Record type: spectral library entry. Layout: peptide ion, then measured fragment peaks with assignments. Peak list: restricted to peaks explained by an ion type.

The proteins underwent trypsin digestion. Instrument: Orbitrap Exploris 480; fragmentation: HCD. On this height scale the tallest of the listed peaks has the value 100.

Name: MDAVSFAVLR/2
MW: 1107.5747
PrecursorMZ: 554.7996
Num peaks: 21
104.053 23 Imm-M
120.082 12 Imm-F
143.119 5 internal-AV-CO
171.114 3 internal-AV
175.121 8 y1
187.073 4 internal-DA
219.081 8 a2
247.076 48 b2
288.206 3 y2
300.102 2 b3-H2O
306.149 3 internal-SFA
318.114 50 b3
387.276 5 y3
389.188 6 a4
417.182 3 b4
458.314 11 y4
605.383 20 y5
692.412 100 y6
791.482 30 y7
862.521 34 y8
977.550 31 y9
Confidence: 0.99